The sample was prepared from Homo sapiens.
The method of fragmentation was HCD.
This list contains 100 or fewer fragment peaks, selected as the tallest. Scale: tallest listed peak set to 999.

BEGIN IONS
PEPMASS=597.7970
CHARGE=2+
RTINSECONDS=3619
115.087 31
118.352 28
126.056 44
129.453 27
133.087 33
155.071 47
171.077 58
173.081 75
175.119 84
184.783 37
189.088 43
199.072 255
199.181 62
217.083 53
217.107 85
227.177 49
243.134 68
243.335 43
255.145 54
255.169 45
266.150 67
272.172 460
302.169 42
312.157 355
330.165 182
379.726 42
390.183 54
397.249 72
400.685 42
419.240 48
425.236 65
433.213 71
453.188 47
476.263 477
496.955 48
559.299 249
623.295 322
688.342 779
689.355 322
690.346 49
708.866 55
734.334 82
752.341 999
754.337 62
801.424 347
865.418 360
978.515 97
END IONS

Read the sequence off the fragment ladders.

The precursor at m/z 597.7970, charge 2+, has a neutral mass of 1193.579 Da.

From a start of water plus a proton (19.018), the y ions read from the C-terminal end:
y1 175.119: +156.101 = R
y2 272.172: +97.053 = P
y3 419.240: +147.068 = F
y4 476.263: +57.023 = G
y5 623.295: +147.032 = M(+15.99)
y6 752.341: +129.046 = E
y7 865.418: +113.077 = L/I
y8 978.515: +113.097 = L/I
From the last y ion to the intact peptide (MH+): 216.07 = possibly D + T, or E + S

b ladder from the N-terminus, baseline proton = 1.007:
b2 217.083: +216.076 = possibly D + T, or E + S
b3 330.165: +113.082 = L/I

Result: [gap 216.076]LLEM(+15.99)GFPR, incomplete where a mass is shown. Read L as L or I.

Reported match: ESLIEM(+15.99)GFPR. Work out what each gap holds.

216.076 = ES (calculated 216.075)
Peptide mass: 1193.575 Da (calculated).

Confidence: 99%
Marked peaks: {"y1": 175.119, "a2": 189.088, "b2-18": 199.072, "internal LI-28": 199.181, "b2": 217.083, "internal LI": 227.177, "internal IE": 243.134, "y2-17": 255.145, "y2": 272.172, "a3": 302.169, "y5^2": 312.157, "b3": 330.165, "y3": 419.240, "b4-18": 425.236, "y7^2": 433.213, "y4": 476.263, "y5-64": 559.299, "y5": 623.295, "y6-64": 688.342, "y6-18": 734.334, "y6": 752.341, "y7-64": 801.424, "y7": 865.418, "y8": 978.515}